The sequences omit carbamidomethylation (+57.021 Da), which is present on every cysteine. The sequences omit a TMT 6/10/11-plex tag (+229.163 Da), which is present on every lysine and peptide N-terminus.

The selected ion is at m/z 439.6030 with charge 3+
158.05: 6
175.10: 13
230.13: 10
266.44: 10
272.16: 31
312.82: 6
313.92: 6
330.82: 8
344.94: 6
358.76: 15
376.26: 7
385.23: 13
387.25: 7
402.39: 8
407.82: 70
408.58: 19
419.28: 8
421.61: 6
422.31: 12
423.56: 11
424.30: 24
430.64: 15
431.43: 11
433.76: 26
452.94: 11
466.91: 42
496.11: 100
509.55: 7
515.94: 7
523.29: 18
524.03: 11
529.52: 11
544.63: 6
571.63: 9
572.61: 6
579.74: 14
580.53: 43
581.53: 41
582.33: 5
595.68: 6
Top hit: KESELPR
Match probability: 99%
PTMs: only the fixed ones; Chemical formula: C52[13C]8H103N13[15N]2O17; Calculated mass: 1315.7865 Da; Explained intensity: 25%; Backbone bonds with an ion: 5 of 6; Protein match: Polymerase delta-interacting protein 3 (POLDIP3, Q9BY77); Location: 373-379; Organism: Homo sapiens; Observed mass: 1315.787 Da
Peak annotations: b4++ (466.91), y2 (272.16), parent-H2O+++ (433.76), b5++ (523.29), b2++ (358.76), y3 (385.23), y1 (175.10), b3++ (402.39), y1-NH3 (158.05)

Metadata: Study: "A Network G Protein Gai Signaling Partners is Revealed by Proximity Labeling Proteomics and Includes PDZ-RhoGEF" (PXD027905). The biological material was derived from Homo sapiens. The study used BioID2 proximity labeling in intact cells to find proteins that selectively interact with the GTP-bound (active) form of Gαi1. Biotinylated proteins from cells expressing BioID2-tagged Gαi1 constructs, including a constitutively active mutant, were compared by TMT 10-plex quantitative proteomics. All conditions are multiplexed in one pooled, fractionated sample. Cleaved with trypsin. Which instrument and fragmentation? Orbitrap Fusion and CID. The fragment scans are low resolution (about ±0.5 m/z).